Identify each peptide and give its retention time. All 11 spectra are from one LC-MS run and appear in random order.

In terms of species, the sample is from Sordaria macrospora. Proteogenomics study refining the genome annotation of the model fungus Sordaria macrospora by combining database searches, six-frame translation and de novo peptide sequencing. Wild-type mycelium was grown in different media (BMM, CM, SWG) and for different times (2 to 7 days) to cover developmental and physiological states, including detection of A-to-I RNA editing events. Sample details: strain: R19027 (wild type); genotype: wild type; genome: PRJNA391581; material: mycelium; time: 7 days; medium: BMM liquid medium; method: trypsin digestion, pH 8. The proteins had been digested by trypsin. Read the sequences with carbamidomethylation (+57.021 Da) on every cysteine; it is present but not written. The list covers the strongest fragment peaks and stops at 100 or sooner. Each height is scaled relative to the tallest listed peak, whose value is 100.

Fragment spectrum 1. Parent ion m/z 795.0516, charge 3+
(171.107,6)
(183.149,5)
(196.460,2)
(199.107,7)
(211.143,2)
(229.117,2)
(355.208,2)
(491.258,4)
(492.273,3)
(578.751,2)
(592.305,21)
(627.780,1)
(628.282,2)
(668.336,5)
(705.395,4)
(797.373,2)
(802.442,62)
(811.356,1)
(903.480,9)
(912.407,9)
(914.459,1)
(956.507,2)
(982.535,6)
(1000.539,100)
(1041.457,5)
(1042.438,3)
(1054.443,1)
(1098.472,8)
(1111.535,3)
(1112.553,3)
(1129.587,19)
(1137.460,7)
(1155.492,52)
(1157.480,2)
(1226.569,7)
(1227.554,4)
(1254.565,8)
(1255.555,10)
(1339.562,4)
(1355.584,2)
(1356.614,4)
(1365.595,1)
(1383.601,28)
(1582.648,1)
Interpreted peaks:
* 183.149 = int. PI-CO
* 199.107 = b2
* 211.143 = int. PI
* 229.117 = int. VE
* 355.208 = b3
* 491.258 = y4
* 592.305 = y5
* 627.780 = b12 2+
* 668.336 = b6
* 705.395 = y6
* 797.373 = b7
* 802.442 = y7
* 903.480 = y8
* 912.407 = b8
* 982.535 = y9-H2O
* 1000.539 = y9
* 1041.457 = b9
* 1098.472 = b10
* 1112.553 = y10-NH3
* 1129.587 = y10
* 1155.492 = b11
* 1226.569 = a12
* 1254.565 = b12
* 1365.595 = b13-H2O
* 1383.601 = b13
Assignment: TPRPTDEDEGGVEPTPITSTQR [0.99]
Eluted at 30.7 min

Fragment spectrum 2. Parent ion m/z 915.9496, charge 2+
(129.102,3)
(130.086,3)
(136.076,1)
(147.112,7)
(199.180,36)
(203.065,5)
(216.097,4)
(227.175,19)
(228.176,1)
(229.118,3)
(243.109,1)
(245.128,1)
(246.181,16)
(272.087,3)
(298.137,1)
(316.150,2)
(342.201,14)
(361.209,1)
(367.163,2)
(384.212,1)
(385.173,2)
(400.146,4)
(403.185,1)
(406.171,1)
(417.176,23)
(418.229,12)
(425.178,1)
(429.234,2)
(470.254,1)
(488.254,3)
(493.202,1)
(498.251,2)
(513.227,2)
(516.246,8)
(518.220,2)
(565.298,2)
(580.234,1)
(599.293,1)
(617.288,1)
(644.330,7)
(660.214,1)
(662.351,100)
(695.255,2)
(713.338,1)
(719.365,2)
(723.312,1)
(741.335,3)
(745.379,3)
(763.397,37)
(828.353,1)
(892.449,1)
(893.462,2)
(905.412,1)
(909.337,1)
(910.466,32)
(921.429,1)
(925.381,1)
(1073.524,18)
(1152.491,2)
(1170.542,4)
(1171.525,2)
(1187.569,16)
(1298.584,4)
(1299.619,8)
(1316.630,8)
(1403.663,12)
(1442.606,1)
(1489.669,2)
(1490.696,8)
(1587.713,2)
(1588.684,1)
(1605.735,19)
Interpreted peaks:
* 129.102 = y1-H2O
* 130.086 = y1-NH3
* 136.076 = imm Y
* 147.112 = y1
* 199.180 = a2
* 203.065 = int. DS
* 216.097 = int. SQ
* 227.175 = b2
* 228.176 = b2 iso1
* 229.118 = int. LD
* 243.109 = int. QN
* 245.128 = int. PF
* 246.181 = y2
* 298.137 = int. LDS-H2O
* 316.150 = int. LDS
* 342.201 = b3
* 361.209 = y3
* 403.185 = int. LDSS
* 406.171 = int. QNY
* 417.176 = int. PFGD
* 418.229 = y4
* 429.234 = b4
* 493.202 = int. SQNY
* 498.251 = b5-H2O
* 516.246 = int. PFGDV
* 565.298 = y5
* 644.330 = b6
* 662.351 = y6
* 741.335 = b7-NH3
* 763.397 = y7
* 892.449 = y8-H2O
* 910.466 = y8
* 921.429 = b8
* 1073.524 = y9
* 1170.542 = y10-NH3
* 1187.569 = y10
Assignment: LLDSSQNYFTPFGDVK [0.99]
Eluted at 72.0 min

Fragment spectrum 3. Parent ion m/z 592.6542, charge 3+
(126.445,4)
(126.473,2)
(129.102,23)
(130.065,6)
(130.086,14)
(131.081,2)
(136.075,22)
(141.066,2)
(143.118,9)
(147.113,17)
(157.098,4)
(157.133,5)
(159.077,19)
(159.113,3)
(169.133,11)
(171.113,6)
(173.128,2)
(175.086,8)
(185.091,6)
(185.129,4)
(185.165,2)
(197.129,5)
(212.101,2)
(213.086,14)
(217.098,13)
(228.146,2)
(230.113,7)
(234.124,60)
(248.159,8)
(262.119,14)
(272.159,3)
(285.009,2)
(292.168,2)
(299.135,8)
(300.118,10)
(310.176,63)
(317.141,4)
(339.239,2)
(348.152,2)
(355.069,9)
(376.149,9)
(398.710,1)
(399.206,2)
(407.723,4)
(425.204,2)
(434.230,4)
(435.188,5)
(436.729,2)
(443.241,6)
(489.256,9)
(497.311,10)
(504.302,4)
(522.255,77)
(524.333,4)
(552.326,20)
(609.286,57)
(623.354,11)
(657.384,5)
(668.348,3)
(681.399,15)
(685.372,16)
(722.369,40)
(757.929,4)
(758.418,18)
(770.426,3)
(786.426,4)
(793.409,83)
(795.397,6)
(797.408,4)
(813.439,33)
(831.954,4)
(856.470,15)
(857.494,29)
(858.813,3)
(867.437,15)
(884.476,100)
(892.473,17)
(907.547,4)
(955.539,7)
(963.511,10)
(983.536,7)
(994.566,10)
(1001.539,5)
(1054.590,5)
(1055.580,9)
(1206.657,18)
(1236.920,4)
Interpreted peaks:
* 129.102 = y1-H2O
* 130.086 = y1-NH3
* 136.075 = imm Y
* 143.118 = int. AV-CO
* 147.113 = y1
* 157.098 = int. SP-CO
* 157.133 = int. AL-CO
* 169.133 = int. PV-CO
* 171.113 = int. AV
* 185.091 = int. SP
* 185.129 = int. AL
* 197.129 = int. PV
* 213.086 = int. PD
* 228.146 = int. AR
* 234.124 = a2
* 262.119 = b2
* 272.159 = int. ALS
* 292.168 = y2-H2O
* 300.118 = int. SPD
* 310.176 = y2
* 376.149 = int. PDY
* 398.710 = b7-NH3 2+
* 425.204 = y3
* 434.230 = b8-NH3 2+
* 489.256 = b4
* 522.255 = y4
* 609.286 = y5
* 657.384 = a6
* 668.348 = b6-NH3
* 685.372 = b6
* 722.369 = y6
* 757.929 = y14 2+
* 793.409 = y7
* 813.439 = b7
* 867.437 = b8-NH3
* 884.476 = b8
* 892.473 = y8
* 963.511 = y9
* 983.536 = b9
* 1054.590 = b10
Assignment: NFARPVQAVALSPDYK [0.99]
Eluted at 43.5 min

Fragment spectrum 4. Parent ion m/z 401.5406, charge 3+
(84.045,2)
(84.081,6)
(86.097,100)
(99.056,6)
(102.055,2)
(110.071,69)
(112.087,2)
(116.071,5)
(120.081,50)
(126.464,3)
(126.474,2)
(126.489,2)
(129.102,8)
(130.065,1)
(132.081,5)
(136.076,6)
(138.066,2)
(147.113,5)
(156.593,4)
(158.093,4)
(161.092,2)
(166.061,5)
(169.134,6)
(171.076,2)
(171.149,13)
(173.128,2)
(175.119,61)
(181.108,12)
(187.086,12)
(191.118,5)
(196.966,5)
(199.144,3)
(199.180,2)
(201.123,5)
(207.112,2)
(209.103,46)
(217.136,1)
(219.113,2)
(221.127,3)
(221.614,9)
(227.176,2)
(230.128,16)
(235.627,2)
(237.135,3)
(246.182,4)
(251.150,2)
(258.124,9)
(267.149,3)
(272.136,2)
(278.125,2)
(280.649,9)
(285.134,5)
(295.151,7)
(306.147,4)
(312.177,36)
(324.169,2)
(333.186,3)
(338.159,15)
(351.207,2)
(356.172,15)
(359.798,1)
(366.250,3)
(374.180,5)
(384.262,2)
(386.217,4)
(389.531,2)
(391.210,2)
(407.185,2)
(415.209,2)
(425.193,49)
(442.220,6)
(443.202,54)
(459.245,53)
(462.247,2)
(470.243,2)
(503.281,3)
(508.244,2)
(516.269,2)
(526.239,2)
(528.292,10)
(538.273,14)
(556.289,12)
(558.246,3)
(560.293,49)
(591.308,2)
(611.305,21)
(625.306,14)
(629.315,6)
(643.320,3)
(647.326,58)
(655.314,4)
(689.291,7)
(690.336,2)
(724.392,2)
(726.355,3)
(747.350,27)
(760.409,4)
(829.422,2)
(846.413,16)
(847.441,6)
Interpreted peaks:
* 110.071 = imm H
* 112.087 = imm R-NH3
* 136.076 = imm Y
* 158.093 = y1-NH3
* 175.119 = y1
* 230.128 = a2
* 235.627 = y4 2+
* 258.124 = b2
* 333.186 = y3
* 374.180 = y7 2+
* 415.209 = y8-NH3 2+
* 470.243 = y4
* 690.336 = y6
* 747.350 = y7
* 846.413 = y8
Assignment: AWVVGGYHTGR [0.99]
Eluted at 25.0 min

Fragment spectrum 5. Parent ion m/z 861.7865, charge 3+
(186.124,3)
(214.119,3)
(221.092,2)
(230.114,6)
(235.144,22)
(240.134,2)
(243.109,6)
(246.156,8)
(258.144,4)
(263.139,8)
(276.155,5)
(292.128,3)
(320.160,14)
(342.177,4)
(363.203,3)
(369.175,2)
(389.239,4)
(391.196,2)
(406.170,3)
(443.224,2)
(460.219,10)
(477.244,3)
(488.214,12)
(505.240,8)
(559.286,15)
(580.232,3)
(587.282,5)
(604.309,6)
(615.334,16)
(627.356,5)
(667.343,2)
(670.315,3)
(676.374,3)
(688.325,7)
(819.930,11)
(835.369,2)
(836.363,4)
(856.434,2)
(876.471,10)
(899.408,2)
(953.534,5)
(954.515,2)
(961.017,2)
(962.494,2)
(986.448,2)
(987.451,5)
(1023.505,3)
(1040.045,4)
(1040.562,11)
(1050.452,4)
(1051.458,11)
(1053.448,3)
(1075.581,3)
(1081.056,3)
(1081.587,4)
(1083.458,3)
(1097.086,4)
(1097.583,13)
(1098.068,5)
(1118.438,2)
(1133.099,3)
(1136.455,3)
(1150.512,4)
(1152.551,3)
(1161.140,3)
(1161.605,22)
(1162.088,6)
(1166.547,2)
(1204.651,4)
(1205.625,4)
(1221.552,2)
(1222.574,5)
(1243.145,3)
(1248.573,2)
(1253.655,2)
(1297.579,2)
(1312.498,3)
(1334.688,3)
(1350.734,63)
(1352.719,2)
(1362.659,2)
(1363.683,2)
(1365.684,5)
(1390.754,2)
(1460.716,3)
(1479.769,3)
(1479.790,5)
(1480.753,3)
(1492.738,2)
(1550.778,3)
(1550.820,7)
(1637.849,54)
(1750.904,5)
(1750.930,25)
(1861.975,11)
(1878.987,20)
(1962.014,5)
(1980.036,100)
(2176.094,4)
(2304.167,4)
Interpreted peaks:
* 186.124 = int. NV-CO
* 214.119 = int. NV
* 221.092 = int. YG
* 230.114 = int. TQ
* 235.144 = a2
* 243.109 = int. GAN
* 258.144 = y2-H2O
* 263.139 = b2
* 276.155 = y2
* 292.128 = int. YGA
* 320.160 = b3
* 342.177 = int. GANV
* 363.203 = a4
* 389.239 = y3
* 391.196 = b4
* 406.170 = int. YGAN
* 443.224 = int. NVTQ
* 477.244 = a5
* 488.214 = b5-NH3
* 505.240 = b5
* 587.282 = b6-NH3
* 604.309 = b6
* 615.334 = y5
* 688.325 = b7-NH3
* 953.534 = y8
* 1040.045 = y19 2+
* 1097.086 = y20 2+
* 1098.068 = b21 2+
* 1350.734 = y12
* 1479.790 = y13
* 1550.820 = y14
* 1637.849 = y15
* 1750.930 = y16
* 1861.975 = y17-NH3
* 1878.987 = y17
* 1962.014 = y18-H2O
* 1980.036 = y18
* 2304.167 = y22-NH3
Assignment: VYGANVTQISAEPGSRPQLPEIEK [0.99]
Eluted at 54.1 min

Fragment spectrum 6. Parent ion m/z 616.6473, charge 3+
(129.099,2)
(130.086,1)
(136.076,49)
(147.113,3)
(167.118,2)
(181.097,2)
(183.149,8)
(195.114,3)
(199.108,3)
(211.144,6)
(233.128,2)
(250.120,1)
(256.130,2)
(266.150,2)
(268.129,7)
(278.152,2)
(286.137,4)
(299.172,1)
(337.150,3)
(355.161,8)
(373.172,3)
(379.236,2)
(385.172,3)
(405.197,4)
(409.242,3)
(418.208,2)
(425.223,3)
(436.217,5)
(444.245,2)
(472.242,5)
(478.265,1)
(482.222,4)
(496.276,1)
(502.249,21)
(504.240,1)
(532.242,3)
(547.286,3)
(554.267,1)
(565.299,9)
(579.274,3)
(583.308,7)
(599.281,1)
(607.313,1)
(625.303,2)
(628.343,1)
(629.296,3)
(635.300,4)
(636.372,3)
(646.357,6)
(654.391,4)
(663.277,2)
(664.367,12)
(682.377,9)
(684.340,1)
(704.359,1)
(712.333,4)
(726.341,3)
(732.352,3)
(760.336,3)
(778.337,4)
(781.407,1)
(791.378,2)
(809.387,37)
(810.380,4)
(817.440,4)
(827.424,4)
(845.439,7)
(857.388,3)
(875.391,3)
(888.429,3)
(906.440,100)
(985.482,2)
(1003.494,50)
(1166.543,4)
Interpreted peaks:
* 130.086 = y1-NH3
* 136.076 = imm Y
* 147.113 = y1
* 167.118 = int. PP-CO
* 181.097 = int. PT-H2O
* 183.149 = a2
* 195.114 = int. PP
* 199.108 = int. PT
* 211.144 = b2
* 256.130 = int. PSA
* 268.129 = int. PTS-H2O
* 278.152 = y2
* 286.137 = int. PTS
* 373.172 = int. PTSS
* 385.172 = int. PSAE
* 405.197 = y7 2+
* 409.242 = b4
* 425.223 = y3
* 472.242 = int. PTSSV
* 478.265 = b5-H2O
* 482.222 = int. PPSAE
* 496.276 = b5
* 502.249 = y9 2+
* 532.242 = int. PSAEF
* 554.267 = y4
* 565.299 = b6-H2O
* 579.274 = int. PPPSAE
* 583.308 = b6
* 625.303 = y5
* 629.296 = int. PPSAEF
* 635.300 = int. PTSSVY
* 663.277 = int. PSAEFM
* 664.367 = b7-H2O
* 682.377 = b7
* 712.333 = y6
* 791.378 = y7-H2O
* 809.387 = y7
* 817.440 = a8
* 827.424 = b8-H2O
* 845.439 = b8
* 888.429 = y8-H2O
* 906.440 = y8
* 985.482 = y9-H2O
* 1003.494 = y9
Assignment: PLPTSSVYPPPSAEFMK [0.99]
Eluted at 63.5 min

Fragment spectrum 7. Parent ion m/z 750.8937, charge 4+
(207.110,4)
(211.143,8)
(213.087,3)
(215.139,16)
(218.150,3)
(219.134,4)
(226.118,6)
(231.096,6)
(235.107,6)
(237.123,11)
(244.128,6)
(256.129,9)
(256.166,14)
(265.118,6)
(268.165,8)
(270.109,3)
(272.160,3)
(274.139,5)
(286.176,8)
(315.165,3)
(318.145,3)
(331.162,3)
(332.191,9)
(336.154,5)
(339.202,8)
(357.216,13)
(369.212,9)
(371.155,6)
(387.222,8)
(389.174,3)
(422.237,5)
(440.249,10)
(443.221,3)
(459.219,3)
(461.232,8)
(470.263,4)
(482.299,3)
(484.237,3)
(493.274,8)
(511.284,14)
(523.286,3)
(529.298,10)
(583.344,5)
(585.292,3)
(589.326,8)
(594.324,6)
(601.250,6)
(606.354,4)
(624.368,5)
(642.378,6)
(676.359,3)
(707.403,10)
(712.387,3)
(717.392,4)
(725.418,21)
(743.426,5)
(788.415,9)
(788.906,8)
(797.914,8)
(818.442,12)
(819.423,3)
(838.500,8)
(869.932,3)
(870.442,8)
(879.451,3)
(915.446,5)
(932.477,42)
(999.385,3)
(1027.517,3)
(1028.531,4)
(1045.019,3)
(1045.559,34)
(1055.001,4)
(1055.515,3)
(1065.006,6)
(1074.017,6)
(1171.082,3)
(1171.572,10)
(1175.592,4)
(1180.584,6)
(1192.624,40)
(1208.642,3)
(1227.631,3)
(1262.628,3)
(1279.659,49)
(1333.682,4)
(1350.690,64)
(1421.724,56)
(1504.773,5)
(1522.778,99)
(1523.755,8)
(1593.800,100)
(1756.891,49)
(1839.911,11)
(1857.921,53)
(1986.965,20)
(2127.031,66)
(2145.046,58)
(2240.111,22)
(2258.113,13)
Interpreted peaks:
* 207.110 = int. YA-CO
* 213.087 = int. TE-H2O
* 215.139 = int. LT
* 218.150 = y2
* 226.118 = int. ATA-H2O
* 231.096 = int. TE
* 235.107 = int. YA
* 237.123 = int. TY-CO
* 244.128 = int. ATA
* 256.129 = int. TTA-H2O
* 256.166 = b3
* 265.118 = int. TY
* 268.165 = int. ALT-H2O
* 272.160 = int. TLG
* 274.139 = int. TTA
* 286.176 = int. ALT
* 315.165 = y3-NH3
* 318.145 = int. TYA-H2O
* 331.162 = int. TAAS
* 332.191 = y3
* 336.154 = int. TYA
* 339.202 = b4-H2O
* 357.216 = b4
* 387.222 = int. ALTT
* 440.249 = b5-H2O
* 443.221 = y4-H2O
* 461.232 = y4
* 511.284 = b6-H2O
* 523.286 = y9 2+
* 529.298 = b6
* 589.326 = y5
* 624.368 = b7-H2O
* 642.378 = b7
* 717.392 = y6
* 725.418 = b8-H2O
* 743.426 = b8
* 788.415 = y15-H2O 2+
* 788.906 = y15-NH3 2+
* 818.442 = y7
* 838.500 = b9-H2O
* 869.932 = y16-H2O 2+
* 870.442 = y16-NH3 2+
* 915.446 = y8-NH3
* 932.477 = y8
* 1028.531 = y9-NH3
* 1045.559 = y9
* 1171.082 = y22-H2O 2+
* 1171.572 = y22-NH3 2+
* 1175.592 = y10-NH3
* 1192.624 = y10
* 1227.631 = y23-H2O 2+
* 1262.628 = y11-NH3
* 1279.659 = y11
* 1333.682 = y12-NH3
* 1350.690 = y12
* 1421.724 = y13
* 1504.773 = y14-H2O
* 1522.778 = y14
* 1593.800 = y15
* 1756.891 = y16
* 1839.911 = y17-H2O
* 1857.921 = y17
* 1986.965 = y18
* 2127.031 = y20-H2O
* 2145.046 = y20
* 2240.111 = y21-H2O
* 2258.113 = y21
Assignment: AALTTALTLGTETYATAASFLNTQKENAK [0.99]
Eluted at 88.7 min

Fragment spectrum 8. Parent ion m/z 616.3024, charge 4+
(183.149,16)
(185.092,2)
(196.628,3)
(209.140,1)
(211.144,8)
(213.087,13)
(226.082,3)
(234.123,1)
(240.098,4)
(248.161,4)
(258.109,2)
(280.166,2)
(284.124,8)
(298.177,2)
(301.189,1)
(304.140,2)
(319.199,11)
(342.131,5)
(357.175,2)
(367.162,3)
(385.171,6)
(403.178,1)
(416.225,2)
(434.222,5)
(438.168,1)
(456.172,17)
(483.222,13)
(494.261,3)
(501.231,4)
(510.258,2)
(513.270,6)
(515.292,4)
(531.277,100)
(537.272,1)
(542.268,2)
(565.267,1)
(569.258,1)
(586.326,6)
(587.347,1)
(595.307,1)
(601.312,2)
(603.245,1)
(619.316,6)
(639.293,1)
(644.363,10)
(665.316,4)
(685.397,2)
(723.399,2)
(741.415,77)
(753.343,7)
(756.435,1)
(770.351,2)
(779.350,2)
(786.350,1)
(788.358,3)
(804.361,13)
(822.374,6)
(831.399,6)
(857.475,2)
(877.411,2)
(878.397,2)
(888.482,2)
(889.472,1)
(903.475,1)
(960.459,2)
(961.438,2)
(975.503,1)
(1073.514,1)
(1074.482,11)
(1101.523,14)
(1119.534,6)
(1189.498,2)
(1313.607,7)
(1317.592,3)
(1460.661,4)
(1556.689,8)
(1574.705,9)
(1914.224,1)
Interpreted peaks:
* 183.149 = int. LP-CO
* 185.092 = b3-NH3 2+
* 211.144 = int. LP
* 213.087 = int. DP
* 240.098 = b2-H2O
* 248.161 = y2
* 258.109 = b2
* 280.166 = int. PSL-H2O
* 284.124 = int. PDA
* 298.177 = int. PSL
* 301.189 = y3-H2O
* 319.199 = y3
* 342.131 = int. PDE
* 385.171 = int. PDAT
* 403.178 = b7-NH3 2+
* 434.222 = y4
* 456.172 = int. PDEN
* 483.222 = b4-H2O
* 494.261 = int. PIPDA
* 501.231 = b4
* 510.258 = int. PSLPD
* 513.270 = y5-H2O
* 531.277 = y5
* 595.307 = int. PIPDAT
* 603.245 = int. PDENF
* 619.316 = int. PSHPSL
* 644.363 = y6
* 723.399 = y7-H2O
* 741.415 = y7
* 779.350 = b14-NH3 2+
* 804.361 = b7-H2O
* 822.374 = b7
* 888.482 = y8
* 1101.523 = b10-H2O
* 1119.534 = b10
* 1313.607 = b12-H2O
* 1460.661 = b13
* 1556.689 = b14-H2O
* 1574.705 = b14
Assignment: EQKDPSHPSLPDENFPIPDATK [0.99]
Eluted at 49.8 min

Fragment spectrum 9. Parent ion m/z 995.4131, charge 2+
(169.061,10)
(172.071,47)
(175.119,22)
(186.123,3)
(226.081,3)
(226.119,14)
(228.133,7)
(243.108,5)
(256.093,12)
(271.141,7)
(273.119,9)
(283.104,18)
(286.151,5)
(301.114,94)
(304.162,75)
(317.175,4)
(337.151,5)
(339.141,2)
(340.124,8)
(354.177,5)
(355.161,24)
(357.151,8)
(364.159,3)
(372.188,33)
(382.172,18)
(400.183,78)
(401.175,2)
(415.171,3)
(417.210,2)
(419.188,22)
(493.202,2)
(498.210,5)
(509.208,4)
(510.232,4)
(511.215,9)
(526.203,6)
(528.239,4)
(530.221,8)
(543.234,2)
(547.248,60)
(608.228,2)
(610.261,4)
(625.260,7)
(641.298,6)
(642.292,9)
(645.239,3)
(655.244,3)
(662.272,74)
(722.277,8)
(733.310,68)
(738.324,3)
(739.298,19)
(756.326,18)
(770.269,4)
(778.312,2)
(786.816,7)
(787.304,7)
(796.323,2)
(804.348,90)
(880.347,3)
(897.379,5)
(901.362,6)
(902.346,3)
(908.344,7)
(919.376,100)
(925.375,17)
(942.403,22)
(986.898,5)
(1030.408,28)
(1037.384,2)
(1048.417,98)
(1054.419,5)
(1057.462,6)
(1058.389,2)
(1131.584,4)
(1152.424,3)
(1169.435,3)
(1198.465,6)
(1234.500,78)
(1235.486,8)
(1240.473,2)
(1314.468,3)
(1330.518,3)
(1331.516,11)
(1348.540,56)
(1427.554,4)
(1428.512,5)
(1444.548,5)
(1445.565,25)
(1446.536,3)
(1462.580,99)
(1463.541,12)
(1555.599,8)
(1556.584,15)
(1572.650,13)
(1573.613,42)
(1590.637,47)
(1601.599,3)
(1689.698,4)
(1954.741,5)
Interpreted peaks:
* 169.061 = b2-H2O
* 172.071 = int. GN
* 175.119 = y1
* 228.133 = int. VQ
* 243.108 = int. QN
* 271.141 = int. GNV
* 273.119 = a3
* 283.104 = b3-H2O
* 286.151 = y2-H2O
* 301.114 = b3
* 304.162 = y2
* 357.151 = int. QNN
* 372.188 = a4
* 382.172 = b4-H2O
* 400.183 = b4
* 401.175 = y3-H2O
* 415.171 = int. NNW
* 419.188 = y3
* 510.232 = b5-H2O
* 511.215 = b5-NH3
* 528.239 = b5
* 530.221 = y4-NH3
* 543.234 = int. QNNW
* 547.248 = y4
* 625.260 = b6-NH3
* 662.272 = y5
* 733.310 = y6
* 739.298 = b7-NH3
* 756.326 = b7
* 786.816 = y13-H2O 2+
* 787.304 = y13-NH3 2+
* 804.348 = y7
* 901.362 = y8-H2O
* 902.346 = y8-NH3
* 919.376 = y8
* 925.375 = b8-NH3
* 942.403 = b8
* 986.898 = precursor-NH3 2+
* 1030.408 = y9-H2O
* 1048.417 = y9
* 1054.419 = b9-NH3
* 1234.500 = y10
* 1330.518 = y11-H2O
* 1331.516 = y11-NH3
* 1348.540 = y11
* 1445.565 = y12-NH3
* 1462.580 = y12
* 1573.613 = y13-NH3
* 1590.637 = y13
* 1689.698 = y14
Assignment: (ac)-SGNVQNNWEDAADQDER [0.99]
Eluted at 47.1 min

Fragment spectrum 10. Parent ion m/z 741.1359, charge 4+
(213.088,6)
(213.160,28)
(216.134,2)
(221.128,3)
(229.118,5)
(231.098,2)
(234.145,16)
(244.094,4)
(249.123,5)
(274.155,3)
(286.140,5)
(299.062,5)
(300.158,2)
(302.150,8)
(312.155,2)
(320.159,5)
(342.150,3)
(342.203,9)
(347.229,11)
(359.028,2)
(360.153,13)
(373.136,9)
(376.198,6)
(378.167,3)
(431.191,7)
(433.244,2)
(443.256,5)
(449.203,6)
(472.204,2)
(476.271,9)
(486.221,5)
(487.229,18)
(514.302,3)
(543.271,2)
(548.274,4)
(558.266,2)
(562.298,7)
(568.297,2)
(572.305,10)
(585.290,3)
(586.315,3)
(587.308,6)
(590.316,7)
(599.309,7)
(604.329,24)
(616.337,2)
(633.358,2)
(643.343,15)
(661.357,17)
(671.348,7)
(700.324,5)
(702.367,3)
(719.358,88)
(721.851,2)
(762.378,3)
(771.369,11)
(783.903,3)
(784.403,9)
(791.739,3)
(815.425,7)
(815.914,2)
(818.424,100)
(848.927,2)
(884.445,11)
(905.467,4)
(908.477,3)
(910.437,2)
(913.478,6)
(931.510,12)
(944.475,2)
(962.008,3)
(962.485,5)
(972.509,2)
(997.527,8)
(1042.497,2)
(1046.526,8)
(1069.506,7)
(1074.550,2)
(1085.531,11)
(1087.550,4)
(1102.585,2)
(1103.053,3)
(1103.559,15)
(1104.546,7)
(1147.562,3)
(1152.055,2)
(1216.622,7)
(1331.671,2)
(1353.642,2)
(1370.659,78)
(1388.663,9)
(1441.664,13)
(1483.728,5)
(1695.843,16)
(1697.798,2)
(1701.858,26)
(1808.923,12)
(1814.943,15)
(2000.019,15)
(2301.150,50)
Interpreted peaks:
* 213.088 = int. ET-H2O
* 213.160 = b2
* 216.134 = y2-H2O
* 221.128 = int. TF-CO
* 229.118 = int. VE
* 231.098 = int. ET
* 234.145 = y2
* 244.094 = int. DQ
* 249.123 = int. TF
* 286.140 = int. GDL
* 302.150 = int. PGF
* 320.159 = int. TFA
* 342.203 = b3
* 347.229 = y3
* 360.153 = int. ETF-H2O
* 373.136 = int. DQE
* 378.167 = int. ETF
* 443.256 = b4
* 449.203 = int. ETFA
* 472.204 = int. VDQE
* 476.271 = y4
* 486.221 = int. DQEL
* 487.229 = int. PGFGQ
* 543.271 = y10-H2O 2+
* 572.305 = b5-H2O
* 586.315 = y5-H2O
* 587.308 = y5-NH3
* 590.316 = b5
* 604.329 = y5
* 633.358 = a6
* 643.343 = b6-H2O
* 661.357 = b6
* 719.358 = y6
* 815.425 = b8
* 815.914 = y15 2+
* 818.424 = y7
* 931.510 = y8
* 944.475 = b9-H2O
* 962.485 = b9
* 1046.526 = y9
* 1085.531 = y10-H2O
* 1103.559 = y10
* 1147.562 = b11
* 1216.622 = y11
* 1331.671 = y12
* 1370.659 = y13-H2O
* 1388.663 = y13
* 1701.858 = y16
* 1814.943 = y17
* 2000.019 = y19
* 2301.150 = y22
Assignment: LVETFAPGFGQLANKGDLGDIVDQELSK [0.99]
Eluted at 84.5 min

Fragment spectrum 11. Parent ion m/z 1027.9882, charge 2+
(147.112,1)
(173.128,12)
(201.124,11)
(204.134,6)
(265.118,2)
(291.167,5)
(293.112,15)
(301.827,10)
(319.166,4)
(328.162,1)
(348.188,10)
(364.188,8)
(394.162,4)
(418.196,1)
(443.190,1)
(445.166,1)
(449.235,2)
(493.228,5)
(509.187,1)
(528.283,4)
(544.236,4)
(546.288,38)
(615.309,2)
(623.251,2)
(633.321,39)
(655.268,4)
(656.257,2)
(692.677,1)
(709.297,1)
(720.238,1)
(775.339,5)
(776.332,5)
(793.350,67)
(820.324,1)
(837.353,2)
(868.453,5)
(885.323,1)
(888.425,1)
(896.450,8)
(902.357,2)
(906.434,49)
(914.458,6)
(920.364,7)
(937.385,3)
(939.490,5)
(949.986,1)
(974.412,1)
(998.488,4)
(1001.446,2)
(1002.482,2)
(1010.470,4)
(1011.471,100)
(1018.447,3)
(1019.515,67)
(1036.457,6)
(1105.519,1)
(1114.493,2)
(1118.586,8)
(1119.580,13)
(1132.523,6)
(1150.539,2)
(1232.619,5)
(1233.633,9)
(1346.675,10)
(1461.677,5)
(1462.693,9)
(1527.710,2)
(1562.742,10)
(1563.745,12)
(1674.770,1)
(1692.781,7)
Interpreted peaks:
* 147.112 = y1
* 173.128 = a2
* 201.124 = b2
* 204.134 = y2
* 265.118 = int. YE-CO
* 291.167 = y3
* 293.112 = int. YE
* 328.162 = int. NNV
* 348.188 = y4
* 364.188 = b3
* 394.162 = int. YET
* 443.190 = int. DNNV
* 445.166 = int. TDNN
* 449.235 = y5
* 493.228 = b4
* 509.187 = int. YETD
* 528.283 = y6-H2O
* 546.288 = y6
* 615.309 = y7-H2O
* 633.321 = y7
* 709.297 = b6
* 775.339 = y8-H2O
* 776.332 = y8-NH3
* 793.350 = y8
* 888.425 = y9-H2O
* 906.434 = y9
* 920.364 = b8-NH3
* 937.385 = b8
* 1002.482 = y10-NH3
* 1018.447 = b9-H2O
* 1019.515 = y10
* 1036.457 = b9
* 1118.586 = y11
* 1132.523 = b10-NH3
* 1232.619 = y12
* 1346.675 = y13
* 1461.677 = y14
* 1562.742 = y15
* 1563.745 = y15 iso1
* 1674.770 = y16-NH3
Assignment: SLYETDNNVLICSPTGSGK [0.99]
Eluted at 52.2 min